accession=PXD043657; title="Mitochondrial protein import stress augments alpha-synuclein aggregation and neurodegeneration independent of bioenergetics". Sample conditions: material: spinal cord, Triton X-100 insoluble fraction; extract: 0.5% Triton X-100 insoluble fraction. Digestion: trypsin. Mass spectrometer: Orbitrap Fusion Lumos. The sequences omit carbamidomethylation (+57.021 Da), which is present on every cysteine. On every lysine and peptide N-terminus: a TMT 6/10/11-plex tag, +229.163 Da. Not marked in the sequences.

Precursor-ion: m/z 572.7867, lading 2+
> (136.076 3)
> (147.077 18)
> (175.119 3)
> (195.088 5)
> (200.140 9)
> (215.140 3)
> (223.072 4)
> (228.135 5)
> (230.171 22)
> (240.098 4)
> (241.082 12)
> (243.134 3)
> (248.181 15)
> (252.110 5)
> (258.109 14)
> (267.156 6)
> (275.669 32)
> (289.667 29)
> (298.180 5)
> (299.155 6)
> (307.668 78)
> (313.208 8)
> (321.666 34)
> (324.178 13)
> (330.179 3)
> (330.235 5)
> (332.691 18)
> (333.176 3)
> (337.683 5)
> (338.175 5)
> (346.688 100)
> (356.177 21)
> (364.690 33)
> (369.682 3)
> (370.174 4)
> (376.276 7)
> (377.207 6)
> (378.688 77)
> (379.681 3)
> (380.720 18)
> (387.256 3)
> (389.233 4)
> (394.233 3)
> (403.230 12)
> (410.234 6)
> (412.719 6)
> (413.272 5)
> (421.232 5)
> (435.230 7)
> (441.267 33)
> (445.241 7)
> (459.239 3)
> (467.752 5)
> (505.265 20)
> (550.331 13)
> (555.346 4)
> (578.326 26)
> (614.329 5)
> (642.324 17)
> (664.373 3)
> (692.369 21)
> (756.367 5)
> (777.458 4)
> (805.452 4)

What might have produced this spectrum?
M(ox)QHNLEQ
Est. probability: 99%

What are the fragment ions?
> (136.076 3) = unassigned
> (147.077 18) = y1+
> (175.119 3) = unassigned
> (195.088 5) = unassigned
> (200.140 9) = unassigned
> (215.140 3) = unassigned
> (223.072 4) = unassigned
> (228.135 5) = unassigned
> (230.171 22) = cleaved tag
> (240.098 4) = unassigned
> (241.082 12) = unassigned
> (243.134 3) = unassigned
> (248.181 15) = unassigned
> (252.110 5) = unassigned
> (258.109 14) = y2-H2O+
> (267.156 6) = unassigned
> (275.669 32) = unassigned
> (289.667 29) = unassigned
> (298.180 5) = unassigned
> (299.155 6) = unassigned
> (307.668 78) = unassigned
> (313.208 8) = unassigned
> (321.666 34) = unassigned
> (324.178 13) = unassigned
> (330.179 3) = unassigned
> (330.235 5) = unassigned
> (332.691 18) = unassigned
> (333.176 3) = unassigned
> (337.683 5) = unassigned
> (338.175 5) = unassigned
> (346.688 100) = unassigned
> (356.177 21) = unassigned
> (364.690 33) = unassigned
> (369.682 3) = b4-H2O++
> (370.174 4) = b4-NH3++
> (376.276 7) = unassigned
> (377.207 6) = b1+
> (378.688 77) = b4++
> (379.681 3) = unassigned
> (380.720 18) = unassigned
> (387.256 3) = unassigned
> (389.233 4) = unassigned
> (394.233 3) = unassigned
> (403.230 12) = unassigned
> (410.234 6) = unassigned
> (412.719 6) = unassigned
> (413.272 5) = unassigned
> (421.232 5) = unassigned
> (435.230 7) = b5++
> (441.267 33) = b2-CH4SO+
> (445.241 7) = unassigned
> (459.239 3) = unassigned
> (467.752 5) = unassigned
> (505.265 20) = b2+
> (550.331 13) = unassigned
> (555.346 4) = unassigned
> (578.326 26) = b3-CH4SO+
> (614.329 5) = a3+
> (642.324 17) = b3+
> (664.373 3) = unassigned
> (692.369 21) = b4-CH4SO+
> (756.367 5) = b4+
> (777.458 4) = unassigned
> (805.452 4) = b5-CH4SO+